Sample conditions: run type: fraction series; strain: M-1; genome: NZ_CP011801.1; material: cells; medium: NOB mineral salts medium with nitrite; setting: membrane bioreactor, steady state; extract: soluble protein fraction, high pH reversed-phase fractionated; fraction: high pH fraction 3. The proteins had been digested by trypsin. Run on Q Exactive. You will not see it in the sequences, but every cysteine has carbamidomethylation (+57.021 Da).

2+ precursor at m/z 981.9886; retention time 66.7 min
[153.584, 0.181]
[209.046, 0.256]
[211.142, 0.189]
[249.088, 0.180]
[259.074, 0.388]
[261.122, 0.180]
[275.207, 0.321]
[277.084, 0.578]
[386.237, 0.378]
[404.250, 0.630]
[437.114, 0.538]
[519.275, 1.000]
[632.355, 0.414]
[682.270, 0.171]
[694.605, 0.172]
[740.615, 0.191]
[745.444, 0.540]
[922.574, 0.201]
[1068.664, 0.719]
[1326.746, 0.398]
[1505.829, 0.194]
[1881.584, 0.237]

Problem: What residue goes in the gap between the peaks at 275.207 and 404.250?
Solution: The gap amounts to 129.043; the matching residue is glutamate (E) at residue mass 129.043.

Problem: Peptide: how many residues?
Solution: Its length is 16 residues.

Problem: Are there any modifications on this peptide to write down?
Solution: Yes, the peptide is modified: oxidation on M1 and deamidation on N13.

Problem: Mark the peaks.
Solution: 275.207: y2 | 404.250: y3 | 519.275: y4 | 632.355: y5 | 745.444: y6 | 1068.664: y9 | 1326.746: y11 | 277.084: b2 | 437.114: b3 | 386.237: y3-H2O | 259.074: b2-H2O | 249.088: a2 | 211.142: PL internal

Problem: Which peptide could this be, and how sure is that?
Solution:
- M(+15.99)ECSLEEPLILIN(+0.98)EKK (prob. 0.99)

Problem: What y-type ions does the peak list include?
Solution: y2, y3, y4, y5, y6, y9 and y11.

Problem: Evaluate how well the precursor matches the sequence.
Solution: The calculated value is m/z 981.9918, and the resulting error is -3.2 ppm.